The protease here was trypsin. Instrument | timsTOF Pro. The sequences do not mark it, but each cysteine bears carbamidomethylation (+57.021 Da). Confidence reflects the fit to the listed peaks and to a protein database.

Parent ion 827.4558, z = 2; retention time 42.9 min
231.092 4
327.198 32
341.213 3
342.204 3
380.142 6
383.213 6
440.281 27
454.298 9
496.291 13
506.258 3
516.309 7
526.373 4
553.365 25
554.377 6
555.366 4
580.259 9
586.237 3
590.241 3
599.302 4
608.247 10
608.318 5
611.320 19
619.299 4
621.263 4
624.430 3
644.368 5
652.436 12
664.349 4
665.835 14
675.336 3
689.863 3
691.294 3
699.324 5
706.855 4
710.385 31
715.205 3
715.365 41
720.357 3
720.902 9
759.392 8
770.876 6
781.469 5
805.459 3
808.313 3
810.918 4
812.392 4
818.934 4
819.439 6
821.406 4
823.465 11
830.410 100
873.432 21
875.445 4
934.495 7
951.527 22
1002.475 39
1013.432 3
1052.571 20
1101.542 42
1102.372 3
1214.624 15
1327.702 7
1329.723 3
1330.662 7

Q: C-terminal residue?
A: Lysine, written K.

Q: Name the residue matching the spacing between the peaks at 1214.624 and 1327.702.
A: Delta = 113.078; match: leucine or isoleucine (L/I) (residue mass 113.084).

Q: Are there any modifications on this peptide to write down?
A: No.

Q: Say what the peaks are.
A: 516.309 = y4, 644.368 = y5, 759.392 = y6, 873.432 = y7, 1002.475 = y8, 1101.542 = y9, 1214.624 = y10, 1327.702 = y11, 720.902 = y12²⁺, 327.198 = b3, 440.281 = b4, 553.365 = b5, 652.436 = b6, 781.469 = b7, 599.302 = y10-NH3²⁺, 818.934 = p-NH3²⁺, 341.213 = int NIL, 454.298 = int NILL, 819.439 = p-NH3²⁺ isotope

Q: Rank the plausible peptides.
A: VNILLVENDQQLQK
Reliability: confident
Alternative assignments: none found

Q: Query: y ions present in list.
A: y4, y5, y6, y7, y8, y9, y10, y11 and y12.

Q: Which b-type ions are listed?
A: b3, b4, b5, b6 and b7.

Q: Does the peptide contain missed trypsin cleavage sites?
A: There are none.

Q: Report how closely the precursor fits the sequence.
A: The calculated value is m/z 827.4621, and the resulting error is -7.7 ppm.